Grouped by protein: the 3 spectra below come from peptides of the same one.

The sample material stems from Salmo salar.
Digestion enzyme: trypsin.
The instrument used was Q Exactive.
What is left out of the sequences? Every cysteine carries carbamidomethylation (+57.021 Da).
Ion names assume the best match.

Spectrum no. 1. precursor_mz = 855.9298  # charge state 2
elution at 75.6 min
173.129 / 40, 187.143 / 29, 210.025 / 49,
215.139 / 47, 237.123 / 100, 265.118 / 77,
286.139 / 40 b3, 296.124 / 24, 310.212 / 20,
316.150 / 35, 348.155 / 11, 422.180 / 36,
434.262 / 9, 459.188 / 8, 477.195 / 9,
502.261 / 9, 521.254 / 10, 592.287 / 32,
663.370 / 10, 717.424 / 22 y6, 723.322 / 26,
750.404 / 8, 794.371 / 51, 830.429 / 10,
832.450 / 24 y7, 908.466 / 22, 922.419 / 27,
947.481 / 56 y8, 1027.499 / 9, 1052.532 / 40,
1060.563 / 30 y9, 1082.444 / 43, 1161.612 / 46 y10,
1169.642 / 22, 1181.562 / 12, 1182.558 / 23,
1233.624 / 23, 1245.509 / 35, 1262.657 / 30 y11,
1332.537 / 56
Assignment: GLDYTTIDDEITAKR
Est. probability: 99%
Other candidates: none
Probable co-eluting peptide: TYLSYCQAMAVSCR [z=2] - 265.118 = b2, 422.180 = y3, 592.287 = y5, 723.322 = y6, 922.419 = y8, 1245.509 = y10

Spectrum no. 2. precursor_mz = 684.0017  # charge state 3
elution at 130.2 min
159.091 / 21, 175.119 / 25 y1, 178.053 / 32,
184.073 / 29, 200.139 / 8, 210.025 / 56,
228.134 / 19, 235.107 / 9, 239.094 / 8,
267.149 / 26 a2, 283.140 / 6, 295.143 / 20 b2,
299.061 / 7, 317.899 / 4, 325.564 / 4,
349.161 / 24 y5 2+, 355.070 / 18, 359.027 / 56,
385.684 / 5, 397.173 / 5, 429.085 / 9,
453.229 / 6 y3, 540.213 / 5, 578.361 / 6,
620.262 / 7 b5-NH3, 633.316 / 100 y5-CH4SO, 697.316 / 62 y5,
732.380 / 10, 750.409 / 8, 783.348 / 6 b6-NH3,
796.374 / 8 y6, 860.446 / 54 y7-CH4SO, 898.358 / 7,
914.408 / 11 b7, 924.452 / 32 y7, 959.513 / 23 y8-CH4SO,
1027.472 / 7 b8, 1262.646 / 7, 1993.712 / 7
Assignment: FFIDNYNIVQVPM(+15.99)MFR
Est. probability: 90%
Other candidates: FFIDNYNIVQVPMM(+15.99)FR, probability 5%
Same sequence; the site is what is uncertain.

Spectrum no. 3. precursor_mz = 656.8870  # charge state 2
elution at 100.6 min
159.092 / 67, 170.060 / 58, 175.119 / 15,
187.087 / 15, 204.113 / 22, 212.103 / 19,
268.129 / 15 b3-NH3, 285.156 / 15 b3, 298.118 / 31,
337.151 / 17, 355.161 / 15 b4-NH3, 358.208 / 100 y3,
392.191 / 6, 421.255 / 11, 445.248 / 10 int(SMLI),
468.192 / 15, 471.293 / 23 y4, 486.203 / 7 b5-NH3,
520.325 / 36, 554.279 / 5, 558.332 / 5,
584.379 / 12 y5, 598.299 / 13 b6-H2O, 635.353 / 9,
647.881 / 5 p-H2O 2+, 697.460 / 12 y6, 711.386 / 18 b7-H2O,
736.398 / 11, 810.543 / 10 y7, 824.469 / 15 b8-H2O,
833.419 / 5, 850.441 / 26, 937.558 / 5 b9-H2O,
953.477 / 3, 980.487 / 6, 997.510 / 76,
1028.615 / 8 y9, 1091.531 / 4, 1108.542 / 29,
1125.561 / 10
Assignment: QGVSMLILLPNK
Est. probability: 99%
Other candidates: none
Probable co-eluting peptide: WQFNTDVVFR [z=2] - 175.119 = y1, 421.255 = y3, 520.325 = y4, 635.353 = y5, 736.398 = y6, 850.441 = y7, 997.510 = y8, 1125.561 = y9

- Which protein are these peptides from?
  Protein Z-dependent protease inhibitor (serpina10b, A0A1S3SPJ9).

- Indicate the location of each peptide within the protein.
  FFIDNYNIVQVPMMFR (214-229), QGVSMLILLPNK (253-264), GLDYTTIDDEITAKR (265-279).

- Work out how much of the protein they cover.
  43 of 402 residues (11%).